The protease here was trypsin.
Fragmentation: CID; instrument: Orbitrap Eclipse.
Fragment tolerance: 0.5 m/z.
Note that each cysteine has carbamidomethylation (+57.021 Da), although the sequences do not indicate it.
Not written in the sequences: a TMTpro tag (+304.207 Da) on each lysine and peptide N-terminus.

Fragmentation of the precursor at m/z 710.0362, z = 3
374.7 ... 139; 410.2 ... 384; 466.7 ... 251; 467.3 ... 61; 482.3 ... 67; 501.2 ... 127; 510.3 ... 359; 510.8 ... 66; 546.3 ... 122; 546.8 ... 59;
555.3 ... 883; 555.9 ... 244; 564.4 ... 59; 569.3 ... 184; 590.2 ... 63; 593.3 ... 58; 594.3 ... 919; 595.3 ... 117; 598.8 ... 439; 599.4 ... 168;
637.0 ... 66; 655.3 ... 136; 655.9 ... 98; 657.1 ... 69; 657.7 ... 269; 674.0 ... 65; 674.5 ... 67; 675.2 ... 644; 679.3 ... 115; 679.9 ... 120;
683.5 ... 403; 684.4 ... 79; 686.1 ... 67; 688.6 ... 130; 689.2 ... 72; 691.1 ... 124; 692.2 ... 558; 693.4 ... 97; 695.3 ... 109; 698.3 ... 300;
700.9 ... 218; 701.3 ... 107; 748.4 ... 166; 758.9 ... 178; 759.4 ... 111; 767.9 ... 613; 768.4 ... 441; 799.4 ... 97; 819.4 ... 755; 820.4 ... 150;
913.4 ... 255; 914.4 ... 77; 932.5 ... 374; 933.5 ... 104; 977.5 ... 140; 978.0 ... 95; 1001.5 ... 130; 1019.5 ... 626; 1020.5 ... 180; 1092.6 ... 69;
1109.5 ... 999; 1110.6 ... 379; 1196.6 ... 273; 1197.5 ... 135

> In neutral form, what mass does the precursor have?
2127.087 Da, found by subtracting 1.00728 from the m/z and multiplying the difference by 3.

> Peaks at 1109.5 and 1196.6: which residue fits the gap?
They sit 87.1 apart, and that matches serine (S) (residue mass 87.0).

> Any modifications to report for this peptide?
None to report.

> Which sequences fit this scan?
SSDPGALSPVNTESGLHR (confidence 0.99)

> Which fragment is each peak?
y10 1109.5 | b3 594.3 | y10^2 555.3 | b6 819.4 | b8 1019.5 | y15^2 767.9 | y11^2 598.8 | y10 iso1 1110.6 | b7 932.5 | y6 698.3 | y11 1196.6 | y8 913.4 | y5 569.3 | b8 iso1 1020.5 | y15-H2O^2 758.9 | b5 748.4 | b6 iso1 820.4 | b17^2 977.5 | b5^2 374.7 | y12^2 655.3 | y11 iso1 1197.5 | b8-H2O 1001.5 | y13^2 691.1 | y10-H2O^2 546.3 | b3 iso1 595.3 | b7 iso1 933.5 | y7 799.4 | y8 iso1 914.4 | y10-NH3 1092.6 | y4 482.3